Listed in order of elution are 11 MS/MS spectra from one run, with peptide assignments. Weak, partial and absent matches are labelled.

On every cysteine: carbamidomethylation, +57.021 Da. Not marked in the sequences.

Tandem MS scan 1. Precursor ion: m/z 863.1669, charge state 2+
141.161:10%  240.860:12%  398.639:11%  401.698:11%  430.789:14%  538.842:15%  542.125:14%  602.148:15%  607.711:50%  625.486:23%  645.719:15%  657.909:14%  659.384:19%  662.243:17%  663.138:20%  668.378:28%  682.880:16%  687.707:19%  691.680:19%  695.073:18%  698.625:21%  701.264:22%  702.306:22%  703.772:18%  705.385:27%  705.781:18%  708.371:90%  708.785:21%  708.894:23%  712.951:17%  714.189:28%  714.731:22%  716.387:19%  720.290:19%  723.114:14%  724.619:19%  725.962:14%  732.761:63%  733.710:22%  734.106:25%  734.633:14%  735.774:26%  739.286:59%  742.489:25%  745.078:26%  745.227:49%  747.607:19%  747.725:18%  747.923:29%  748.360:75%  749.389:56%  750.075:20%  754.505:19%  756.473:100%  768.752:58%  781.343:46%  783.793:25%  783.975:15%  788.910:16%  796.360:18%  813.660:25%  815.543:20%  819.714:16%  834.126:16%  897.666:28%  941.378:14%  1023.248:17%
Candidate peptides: unassigned

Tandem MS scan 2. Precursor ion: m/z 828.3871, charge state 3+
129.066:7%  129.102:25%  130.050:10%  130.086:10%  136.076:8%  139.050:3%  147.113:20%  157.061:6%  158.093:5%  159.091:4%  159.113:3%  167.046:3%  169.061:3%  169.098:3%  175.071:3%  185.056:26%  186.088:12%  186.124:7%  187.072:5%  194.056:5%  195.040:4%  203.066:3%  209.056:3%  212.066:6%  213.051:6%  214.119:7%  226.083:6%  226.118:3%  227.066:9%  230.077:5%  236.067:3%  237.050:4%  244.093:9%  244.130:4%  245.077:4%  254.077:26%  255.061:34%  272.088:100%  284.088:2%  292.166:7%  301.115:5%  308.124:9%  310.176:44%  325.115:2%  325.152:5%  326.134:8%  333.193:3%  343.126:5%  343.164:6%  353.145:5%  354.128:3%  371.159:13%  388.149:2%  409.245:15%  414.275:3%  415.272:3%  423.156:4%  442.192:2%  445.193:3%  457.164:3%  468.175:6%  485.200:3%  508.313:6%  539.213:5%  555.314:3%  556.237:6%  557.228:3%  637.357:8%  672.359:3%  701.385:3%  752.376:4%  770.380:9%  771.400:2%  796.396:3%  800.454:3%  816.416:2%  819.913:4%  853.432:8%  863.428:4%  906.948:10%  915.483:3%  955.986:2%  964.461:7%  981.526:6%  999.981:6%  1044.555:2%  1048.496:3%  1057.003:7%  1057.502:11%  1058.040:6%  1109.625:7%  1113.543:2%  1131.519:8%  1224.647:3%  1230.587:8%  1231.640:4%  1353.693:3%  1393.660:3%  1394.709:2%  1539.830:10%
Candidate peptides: no confident match

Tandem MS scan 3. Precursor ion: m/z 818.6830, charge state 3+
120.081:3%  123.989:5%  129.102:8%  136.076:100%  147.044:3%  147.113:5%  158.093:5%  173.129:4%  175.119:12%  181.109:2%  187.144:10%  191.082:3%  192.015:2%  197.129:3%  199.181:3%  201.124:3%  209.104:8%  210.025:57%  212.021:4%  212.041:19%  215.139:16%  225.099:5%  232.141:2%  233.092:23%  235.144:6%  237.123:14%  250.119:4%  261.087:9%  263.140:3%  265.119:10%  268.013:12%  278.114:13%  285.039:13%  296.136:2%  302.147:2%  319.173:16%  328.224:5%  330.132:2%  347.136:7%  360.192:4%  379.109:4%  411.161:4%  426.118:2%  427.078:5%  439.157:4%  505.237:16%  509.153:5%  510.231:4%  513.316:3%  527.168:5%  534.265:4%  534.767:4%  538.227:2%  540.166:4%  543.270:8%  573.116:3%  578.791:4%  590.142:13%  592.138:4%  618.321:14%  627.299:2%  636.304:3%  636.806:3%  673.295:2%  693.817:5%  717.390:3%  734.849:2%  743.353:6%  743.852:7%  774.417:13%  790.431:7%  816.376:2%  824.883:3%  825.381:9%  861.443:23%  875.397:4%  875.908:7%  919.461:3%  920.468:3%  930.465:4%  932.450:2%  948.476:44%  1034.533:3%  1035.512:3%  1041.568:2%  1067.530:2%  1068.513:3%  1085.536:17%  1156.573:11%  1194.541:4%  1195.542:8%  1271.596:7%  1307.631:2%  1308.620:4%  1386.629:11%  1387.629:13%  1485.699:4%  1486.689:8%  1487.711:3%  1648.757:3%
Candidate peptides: not identified

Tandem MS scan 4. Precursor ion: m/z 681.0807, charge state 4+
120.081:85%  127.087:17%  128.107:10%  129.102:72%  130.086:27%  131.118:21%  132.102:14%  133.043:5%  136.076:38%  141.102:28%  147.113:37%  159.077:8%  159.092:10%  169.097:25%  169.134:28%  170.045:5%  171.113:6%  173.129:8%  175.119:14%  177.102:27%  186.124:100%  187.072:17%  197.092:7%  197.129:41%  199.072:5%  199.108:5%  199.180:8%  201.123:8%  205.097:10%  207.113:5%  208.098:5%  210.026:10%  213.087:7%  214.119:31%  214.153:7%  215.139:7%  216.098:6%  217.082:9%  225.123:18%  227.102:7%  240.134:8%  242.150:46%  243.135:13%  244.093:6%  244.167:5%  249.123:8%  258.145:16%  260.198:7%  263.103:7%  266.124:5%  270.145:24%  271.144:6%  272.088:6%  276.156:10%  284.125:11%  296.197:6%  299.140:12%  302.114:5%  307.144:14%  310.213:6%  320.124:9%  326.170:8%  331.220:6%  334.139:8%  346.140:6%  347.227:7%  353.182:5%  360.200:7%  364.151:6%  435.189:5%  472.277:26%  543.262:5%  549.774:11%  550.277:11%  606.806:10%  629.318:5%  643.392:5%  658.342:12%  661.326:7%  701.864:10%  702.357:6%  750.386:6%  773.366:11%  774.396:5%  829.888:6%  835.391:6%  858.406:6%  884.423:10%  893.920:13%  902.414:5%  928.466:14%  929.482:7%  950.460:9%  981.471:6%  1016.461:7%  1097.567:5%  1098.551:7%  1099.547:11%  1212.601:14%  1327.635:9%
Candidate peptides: no confident match

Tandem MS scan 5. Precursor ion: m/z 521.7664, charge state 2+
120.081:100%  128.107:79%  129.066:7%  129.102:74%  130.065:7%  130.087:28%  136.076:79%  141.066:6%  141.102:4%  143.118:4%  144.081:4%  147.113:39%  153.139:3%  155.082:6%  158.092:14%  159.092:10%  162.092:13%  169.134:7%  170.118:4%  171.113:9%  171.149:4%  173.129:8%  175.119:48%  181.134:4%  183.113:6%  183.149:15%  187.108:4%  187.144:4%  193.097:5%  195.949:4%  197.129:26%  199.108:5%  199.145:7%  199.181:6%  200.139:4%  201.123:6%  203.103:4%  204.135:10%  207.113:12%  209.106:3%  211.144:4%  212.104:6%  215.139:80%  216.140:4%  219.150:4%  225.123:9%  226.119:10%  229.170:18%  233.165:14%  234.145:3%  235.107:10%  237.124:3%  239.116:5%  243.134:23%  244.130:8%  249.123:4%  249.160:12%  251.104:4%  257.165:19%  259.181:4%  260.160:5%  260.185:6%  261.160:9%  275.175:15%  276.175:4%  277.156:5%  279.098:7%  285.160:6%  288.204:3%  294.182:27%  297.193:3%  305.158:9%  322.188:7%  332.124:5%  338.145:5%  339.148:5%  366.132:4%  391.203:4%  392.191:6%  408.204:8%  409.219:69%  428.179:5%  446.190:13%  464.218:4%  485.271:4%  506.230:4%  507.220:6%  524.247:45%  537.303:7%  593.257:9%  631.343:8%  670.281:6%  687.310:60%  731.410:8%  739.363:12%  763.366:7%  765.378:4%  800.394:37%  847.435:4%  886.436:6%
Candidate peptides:
1. ELLYDSFR - 95%
Matched peaks: [(120.081, "immonium F"), (136.076, "immonium Y"), (158.092, "y1-NH3"), (175.119, "y1"), (207.113, "int(SF-CO)"), (215.139, "a2"), (225.123, "b2-H2O"), (235.107, "int(SF)"), (243.134, "b2"), (249.160, "int(LY-CO)"), (251.104, "int(YD-CO)"), (277.156, "int(LY)"), (279.098, "int(YD)"), (305.158, "y2-NH3"), (322.188, "y2"), (366.132, "int(YDS)"), (392.191, "y3-NH3"), (409.219, "y3"), (507.220, "y4-NH3"), (524.247, "y4"), (670.281, "y5-NH3"), (687.310, "y5"), (800.394, "y6")]

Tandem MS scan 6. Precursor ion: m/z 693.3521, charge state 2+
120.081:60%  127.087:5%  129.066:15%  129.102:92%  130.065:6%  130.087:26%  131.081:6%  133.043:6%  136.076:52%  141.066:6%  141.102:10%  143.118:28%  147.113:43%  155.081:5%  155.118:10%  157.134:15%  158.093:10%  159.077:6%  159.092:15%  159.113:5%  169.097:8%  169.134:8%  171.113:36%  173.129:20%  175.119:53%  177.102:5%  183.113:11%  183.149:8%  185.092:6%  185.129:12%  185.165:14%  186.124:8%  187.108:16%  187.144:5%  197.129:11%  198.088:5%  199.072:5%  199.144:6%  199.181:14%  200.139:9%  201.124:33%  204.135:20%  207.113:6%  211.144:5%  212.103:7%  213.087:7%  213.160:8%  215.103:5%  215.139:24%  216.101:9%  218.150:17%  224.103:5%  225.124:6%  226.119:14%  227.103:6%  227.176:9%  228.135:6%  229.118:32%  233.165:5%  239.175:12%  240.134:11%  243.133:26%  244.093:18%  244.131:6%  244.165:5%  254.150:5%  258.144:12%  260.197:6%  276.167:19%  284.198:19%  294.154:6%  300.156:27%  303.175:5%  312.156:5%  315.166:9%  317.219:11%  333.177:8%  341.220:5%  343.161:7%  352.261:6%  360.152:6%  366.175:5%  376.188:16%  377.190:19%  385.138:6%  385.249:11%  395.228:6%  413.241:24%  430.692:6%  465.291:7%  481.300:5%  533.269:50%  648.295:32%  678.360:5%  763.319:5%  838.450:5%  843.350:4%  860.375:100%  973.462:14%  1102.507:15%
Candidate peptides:
1. LGIEIPDDGVSDR - 99%
Matched peaks: [(143.118, "a2"), (158.093, "y1-NH3"), (171.113, "b2"), (175.119, "y1"), (226.119, "int(GVS-H2O)"), (244.131, "int(GVS)"), (284.198, "b3"), (300.156, "int(GIE)"), (360.152, "y3-NH3"), (385.138, "int(PDDG)"), (395.228, "b4-H2O"), (413.241, "b4"), (430.692, "y8^2+"), (533.269, "y5"), (648.295, "y6"), (763.319, "y7"), (843.350, "y8-NH3"), (860.375, "y8"), (973.462, "y9"), (1102.507, "y10")]

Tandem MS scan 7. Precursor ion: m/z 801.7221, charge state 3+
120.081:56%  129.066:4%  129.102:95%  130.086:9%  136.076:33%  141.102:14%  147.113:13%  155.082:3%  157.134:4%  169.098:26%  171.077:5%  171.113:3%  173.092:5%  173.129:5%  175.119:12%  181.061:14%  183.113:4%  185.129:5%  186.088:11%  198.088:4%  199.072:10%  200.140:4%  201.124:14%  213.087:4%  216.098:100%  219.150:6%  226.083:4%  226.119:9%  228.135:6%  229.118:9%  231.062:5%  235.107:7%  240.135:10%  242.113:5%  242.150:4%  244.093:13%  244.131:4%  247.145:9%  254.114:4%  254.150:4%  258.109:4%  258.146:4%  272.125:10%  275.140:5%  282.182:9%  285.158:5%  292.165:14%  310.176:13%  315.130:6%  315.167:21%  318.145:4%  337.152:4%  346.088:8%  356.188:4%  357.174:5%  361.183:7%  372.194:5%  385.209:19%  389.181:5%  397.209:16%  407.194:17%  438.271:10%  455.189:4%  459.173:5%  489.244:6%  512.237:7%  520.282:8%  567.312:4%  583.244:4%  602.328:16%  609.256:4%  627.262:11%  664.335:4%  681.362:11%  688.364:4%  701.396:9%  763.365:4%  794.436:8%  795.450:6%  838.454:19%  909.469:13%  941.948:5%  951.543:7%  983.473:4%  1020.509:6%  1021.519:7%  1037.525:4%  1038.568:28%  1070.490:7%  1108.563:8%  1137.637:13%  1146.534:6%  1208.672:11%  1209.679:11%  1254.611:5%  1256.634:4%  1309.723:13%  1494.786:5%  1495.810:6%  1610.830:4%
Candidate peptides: no reliable match

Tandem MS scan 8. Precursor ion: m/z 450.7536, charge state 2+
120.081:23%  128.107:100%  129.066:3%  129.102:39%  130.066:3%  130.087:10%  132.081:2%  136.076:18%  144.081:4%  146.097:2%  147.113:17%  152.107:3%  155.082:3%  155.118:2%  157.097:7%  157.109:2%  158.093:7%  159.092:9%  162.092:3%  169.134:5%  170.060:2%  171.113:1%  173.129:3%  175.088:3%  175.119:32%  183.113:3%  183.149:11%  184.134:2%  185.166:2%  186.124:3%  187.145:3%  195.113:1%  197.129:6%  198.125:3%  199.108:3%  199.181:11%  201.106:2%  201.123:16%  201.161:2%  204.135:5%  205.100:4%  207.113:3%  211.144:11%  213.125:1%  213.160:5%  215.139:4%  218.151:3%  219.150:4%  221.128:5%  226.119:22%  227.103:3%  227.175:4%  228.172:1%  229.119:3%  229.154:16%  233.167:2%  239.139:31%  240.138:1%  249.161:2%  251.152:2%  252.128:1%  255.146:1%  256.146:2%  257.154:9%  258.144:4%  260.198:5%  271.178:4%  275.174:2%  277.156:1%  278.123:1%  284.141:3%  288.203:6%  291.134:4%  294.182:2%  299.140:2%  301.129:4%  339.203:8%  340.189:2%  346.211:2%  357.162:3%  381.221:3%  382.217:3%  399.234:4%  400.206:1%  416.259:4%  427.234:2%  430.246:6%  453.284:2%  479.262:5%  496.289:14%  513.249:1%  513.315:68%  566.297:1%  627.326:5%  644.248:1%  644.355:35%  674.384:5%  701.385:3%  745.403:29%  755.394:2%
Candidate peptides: not identified

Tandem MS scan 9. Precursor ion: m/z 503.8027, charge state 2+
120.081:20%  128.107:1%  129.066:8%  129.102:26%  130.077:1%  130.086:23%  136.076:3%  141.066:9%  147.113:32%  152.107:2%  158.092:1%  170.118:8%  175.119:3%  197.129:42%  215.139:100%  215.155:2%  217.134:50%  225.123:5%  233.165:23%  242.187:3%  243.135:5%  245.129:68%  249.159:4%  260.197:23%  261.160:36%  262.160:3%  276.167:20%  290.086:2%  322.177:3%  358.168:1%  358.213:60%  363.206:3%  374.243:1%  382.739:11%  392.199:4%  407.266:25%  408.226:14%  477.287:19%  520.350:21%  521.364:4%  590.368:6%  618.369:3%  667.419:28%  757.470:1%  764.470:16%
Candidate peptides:
1. ELPFLFLK - 98%
Matched peaks: [(120.081, "immonium F"), (129.102, "y1-H2O"), (130.086, "y1-NH3"), (147.113, "y1"), (215.139, "a2"), (217.134, "int(PF-CO)"), (225.123, "b2-H2O"), (233.165, "int(FL-CO)"), (242.187, "y2-H2O"), (243.135, "b2"), (245.129, "int(PF)"), (260.197, "y2"), (261.160, "int(FL)"), (322.177, "b3-H2O"), (358.213, "int(LPF)"), (374.243, "int(LFL)"), (382.739, "y6^2+"), (407.266, "y3"), (408.226, "int(FLF)"), (520.350, "y4"), (618.369, "int(PFLFL)"), (667.419, "y5"), (764.470, "y6")]

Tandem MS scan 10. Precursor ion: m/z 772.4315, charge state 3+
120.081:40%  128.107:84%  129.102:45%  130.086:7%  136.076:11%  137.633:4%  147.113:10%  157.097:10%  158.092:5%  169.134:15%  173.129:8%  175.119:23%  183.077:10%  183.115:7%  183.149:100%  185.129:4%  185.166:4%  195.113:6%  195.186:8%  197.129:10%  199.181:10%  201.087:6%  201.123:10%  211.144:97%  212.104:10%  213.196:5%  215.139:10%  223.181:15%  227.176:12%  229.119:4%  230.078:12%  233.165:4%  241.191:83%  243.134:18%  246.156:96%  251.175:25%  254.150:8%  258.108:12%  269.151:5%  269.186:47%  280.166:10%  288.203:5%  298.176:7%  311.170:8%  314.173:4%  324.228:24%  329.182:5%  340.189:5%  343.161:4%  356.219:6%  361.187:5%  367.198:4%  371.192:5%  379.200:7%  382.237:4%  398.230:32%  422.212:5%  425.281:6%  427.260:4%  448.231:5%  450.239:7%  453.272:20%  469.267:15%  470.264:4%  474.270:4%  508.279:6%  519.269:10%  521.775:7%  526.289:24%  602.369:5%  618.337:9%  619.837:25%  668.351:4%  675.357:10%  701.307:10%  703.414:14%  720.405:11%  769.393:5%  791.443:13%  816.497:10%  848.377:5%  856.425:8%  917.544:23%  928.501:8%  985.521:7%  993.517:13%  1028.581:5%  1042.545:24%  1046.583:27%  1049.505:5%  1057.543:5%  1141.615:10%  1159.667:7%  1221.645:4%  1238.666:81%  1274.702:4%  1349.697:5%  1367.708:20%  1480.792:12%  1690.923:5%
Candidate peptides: no peptide assigned

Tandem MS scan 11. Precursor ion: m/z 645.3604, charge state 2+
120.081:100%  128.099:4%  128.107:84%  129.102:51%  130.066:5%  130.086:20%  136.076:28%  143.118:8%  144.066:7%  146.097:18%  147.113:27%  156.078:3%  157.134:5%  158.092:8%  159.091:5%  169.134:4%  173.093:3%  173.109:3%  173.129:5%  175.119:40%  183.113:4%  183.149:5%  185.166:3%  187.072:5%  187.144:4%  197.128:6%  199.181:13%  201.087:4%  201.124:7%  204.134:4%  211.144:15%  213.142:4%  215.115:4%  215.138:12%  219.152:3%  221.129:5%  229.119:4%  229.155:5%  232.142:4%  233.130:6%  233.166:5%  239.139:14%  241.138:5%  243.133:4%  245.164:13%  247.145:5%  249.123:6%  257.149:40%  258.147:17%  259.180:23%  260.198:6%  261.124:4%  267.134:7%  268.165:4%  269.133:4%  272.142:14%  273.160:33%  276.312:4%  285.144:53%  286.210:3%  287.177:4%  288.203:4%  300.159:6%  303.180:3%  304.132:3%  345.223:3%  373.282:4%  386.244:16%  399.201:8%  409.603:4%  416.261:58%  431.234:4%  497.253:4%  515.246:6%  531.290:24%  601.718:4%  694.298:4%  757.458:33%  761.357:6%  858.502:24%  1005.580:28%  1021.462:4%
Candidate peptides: not identified

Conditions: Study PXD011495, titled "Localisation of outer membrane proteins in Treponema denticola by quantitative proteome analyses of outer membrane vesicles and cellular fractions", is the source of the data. Material from Treponema denticola ATCC 35405 was analysed. Recorded for this sample: strain: ATCC 35405. Protein digestion was performed with trypsin. How were the spectra acquired? On Q Exactive, using HCD.